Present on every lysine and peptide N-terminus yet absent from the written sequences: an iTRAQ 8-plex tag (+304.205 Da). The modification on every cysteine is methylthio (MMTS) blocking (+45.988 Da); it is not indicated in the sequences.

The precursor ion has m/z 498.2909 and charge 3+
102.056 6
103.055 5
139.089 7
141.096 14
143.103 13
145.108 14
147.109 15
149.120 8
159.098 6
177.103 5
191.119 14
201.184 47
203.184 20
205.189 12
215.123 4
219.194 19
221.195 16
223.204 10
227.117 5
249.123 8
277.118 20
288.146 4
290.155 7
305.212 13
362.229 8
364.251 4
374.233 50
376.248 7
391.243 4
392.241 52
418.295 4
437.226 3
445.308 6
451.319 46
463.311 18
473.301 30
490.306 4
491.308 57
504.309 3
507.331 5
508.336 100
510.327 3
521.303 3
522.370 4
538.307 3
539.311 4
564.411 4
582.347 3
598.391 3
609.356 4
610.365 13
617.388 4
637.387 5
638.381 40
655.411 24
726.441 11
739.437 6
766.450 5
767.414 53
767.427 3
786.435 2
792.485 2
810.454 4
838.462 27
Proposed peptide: SVFEAFGK
Reliability: 99%
Modified residues: only the fixed ones
Chemical formula: C56[13C]14H109N15[15N]2O18
Calculated monoisotopic mass: 1491.8547 Da
Error: -2.6 ppm
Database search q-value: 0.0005
From protein: Poly(U)-binding-splicing factor PUF60 (PUF60, Q9UHX1)
Species: Homo sapiens
Order taken from the database: none
Fragment assignments:
y2: 508.336
b2: 491.308
b1: 392.241
y1: 451.319
b3: 638.381
b2-H2O: 473.301
b5: 838.462
y3: 655.411
internal-FE: 277.118
a2: 463.311
intact tag: 305.212
y4: 726.441
internal-FE-CO: 249.123
imm. E: 102.056
a1: 364.251
b4: 767.427

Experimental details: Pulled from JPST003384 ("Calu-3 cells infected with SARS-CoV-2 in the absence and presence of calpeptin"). The analysed material came from Homo sapiens. Sample details: strain: Calu-3; material: cells. Peptides were produced with trypsin as the protease. Acquisition instrument: TripleTOF 5600.